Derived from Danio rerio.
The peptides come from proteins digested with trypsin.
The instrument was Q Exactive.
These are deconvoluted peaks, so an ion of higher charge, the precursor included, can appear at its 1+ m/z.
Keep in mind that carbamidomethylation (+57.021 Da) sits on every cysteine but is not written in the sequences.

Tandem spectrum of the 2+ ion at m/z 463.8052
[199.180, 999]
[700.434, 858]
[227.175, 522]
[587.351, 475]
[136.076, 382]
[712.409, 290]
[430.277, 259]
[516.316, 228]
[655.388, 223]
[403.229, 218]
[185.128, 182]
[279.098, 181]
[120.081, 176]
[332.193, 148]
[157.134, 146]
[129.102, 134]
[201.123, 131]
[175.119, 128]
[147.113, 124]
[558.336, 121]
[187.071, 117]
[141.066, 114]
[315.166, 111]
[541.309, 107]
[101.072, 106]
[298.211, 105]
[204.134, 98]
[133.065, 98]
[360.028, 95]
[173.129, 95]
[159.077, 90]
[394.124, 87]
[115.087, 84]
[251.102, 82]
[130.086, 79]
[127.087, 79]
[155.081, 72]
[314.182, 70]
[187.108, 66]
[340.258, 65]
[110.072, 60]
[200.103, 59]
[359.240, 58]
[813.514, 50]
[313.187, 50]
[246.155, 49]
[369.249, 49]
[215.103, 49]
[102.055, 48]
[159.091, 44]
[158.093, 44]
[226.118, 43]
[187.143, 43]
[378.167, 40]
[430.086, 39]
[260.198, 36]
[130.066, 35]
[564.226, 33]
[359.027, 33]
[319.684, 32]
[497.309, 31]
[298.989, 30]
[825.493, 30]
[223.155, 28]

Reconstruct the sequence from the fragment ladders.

The precursor ion at m/z 463.8052 carries charge 2+, so its neutral mass is 925.596 Da.

Here is the y series, read from the C-terminus and starting from water plus a proton (19.018):
y1 147.113: +128.095 = K
y2 204.134: +57.021 = G
y3 332.193: +128.059 = Q
y4 403.229: +71.036 = A
y5 516.316: +113.087 = L/I
y6 587.351: +71.035 = A
y7 700.434: +113.083 = L/I
y8 813.514: +113.080 = L/I
MH+ - last y ion: 113.09 = L/I

From a start of one proton (1.007), the b ions read from the N-terminal end:
b2 227.175: +226.168 = a gap consistent with L/I + L/I
b3 340.258: +113.083 = L/I

Match: LLLALAQGK, calculated mass 925.596 Da. Telling L from I takes more than these masses.

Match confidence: 0.99
Interpreted peaks: 101.072 (immonium Q) | 129.102 (y1-H2O) | 130.086 (y1-NH3) | 147.113 (y1) | 157.134 (int LA-CO) | 185.128 (int LA) | 187.108 (y2-NH3) | 199.180 (a2) | 200.103 (int AQ) | 204.134 (y2) | 227.175 (b2) | 298.211 (int LLA) | 313.187 (int LAQ) | 314.182 (y3-H2O) | 315.166 (y3-NH3) | 332.193 (y3) | 340.258 (b3) | 369.249 (int LALA) | 403.229 (y4) | 516.316 (y5) | 587.351 (y6) | 700.434 (y7) | 813.514 (y8)